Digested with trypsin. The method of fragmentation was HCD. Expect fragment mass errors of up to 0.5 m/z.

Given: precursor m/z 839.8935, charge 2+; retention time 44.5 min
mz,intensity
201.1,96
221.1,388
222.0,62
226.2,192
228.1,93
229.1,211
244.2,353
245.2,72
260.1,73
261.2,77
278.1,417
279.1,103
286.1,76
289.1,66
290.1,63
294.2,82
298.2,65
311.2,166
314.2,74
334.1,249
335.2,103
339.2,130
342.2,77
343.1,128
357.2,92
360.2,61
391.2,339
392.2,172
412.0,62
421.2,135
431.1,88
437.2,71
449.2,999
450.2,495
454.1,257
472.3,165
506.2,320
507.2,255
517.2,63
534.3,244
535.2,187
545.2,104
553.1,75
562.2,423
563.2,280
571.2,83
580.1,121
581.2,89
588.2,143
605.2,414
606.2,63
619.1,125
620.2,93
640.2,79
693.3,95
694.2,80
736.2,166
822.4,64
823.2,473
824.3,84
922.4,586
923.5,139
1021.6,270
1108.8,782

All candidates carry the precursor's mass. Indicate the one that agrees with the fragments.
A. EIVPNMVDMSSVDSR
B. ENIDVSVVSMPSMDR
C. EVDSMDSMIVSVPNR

B; ENIDVSVVSMPSMDR. b and y ions matched in the spectrum: 4 for A, 13 for B and 4 for C.

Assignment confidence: 0.99
Marked peaks: 226.2: b2-H2O | 244.2: b2 | 339.2: b3-H2O | 357.2: b3 | 412.0: y7++ | 421.2: y3 | 454.1: b4-H2O | 472.3: b4 | 553.1: b5-H2O | 571.2: b5 | 588.2: y5-NH3 | 605.2: y5 | 606.2: y5 isotope | 640.2: b6-H2O | 736.2: y6 | 823.2: y7 | 824.3: y7 isotope | 922.4: y8 | 923.5: y8 isotope | 1021.6: y9 | 1108.8: y10